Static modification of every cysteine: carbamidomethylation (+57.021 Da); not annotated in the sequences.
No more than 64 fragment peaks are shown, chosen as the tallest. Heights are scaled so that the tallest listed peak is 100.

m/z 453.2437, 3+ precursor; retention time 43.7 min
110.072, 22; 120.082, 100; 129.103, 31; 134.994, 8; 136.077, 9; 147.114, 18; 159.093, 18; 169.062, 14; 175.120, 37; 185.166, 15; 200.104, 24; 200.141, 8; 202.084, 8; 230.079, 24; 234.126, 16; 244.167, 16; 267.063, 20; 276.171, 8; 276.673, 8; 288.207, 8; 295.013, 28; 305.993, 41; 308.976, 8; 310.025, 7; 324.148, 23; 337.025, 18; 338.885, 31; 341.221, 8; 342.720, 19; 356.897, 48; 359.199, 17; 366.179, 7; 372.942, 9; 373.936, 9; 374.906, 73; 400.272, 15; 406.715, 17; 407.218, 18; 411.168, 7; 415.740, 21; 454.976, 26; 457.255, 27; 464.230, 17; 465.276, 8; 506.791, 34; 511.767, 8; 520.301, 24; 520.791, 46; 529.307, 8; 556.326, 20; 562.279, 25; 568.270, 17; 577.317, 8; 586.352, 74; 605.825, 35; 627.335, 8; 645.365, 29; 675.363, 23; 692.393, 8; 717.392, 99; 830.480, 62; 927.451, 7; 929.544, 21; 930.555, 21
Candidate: NDAQVLMWRPK
Confidence: 0.99
PTMs: none | Matched intensity: 35% | Stretches of unproven order: N1-D2
Marked peaks:
147.114 y1 +K
244.167 y2 +P
400.272 y3 +R
586.352 y4 +W
717.392 y5 +M
359.199 y5 2+
830.480 y6 +L
415.740 y6 2+
929.544 y7 +V
465.276 y7 2+
529.307 y8 2+ +Q
230.079 b2 +ND
129.103 y1-H2O
520.791 y8-NH3 2+
411.168 b4-H2O
202.084 a2
341.221 internal-QVL
159.093 W immonium
930.555 y7 isotope

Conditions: The sample was prepared from Homo sapiens. How were the ions fragmented? By HCD.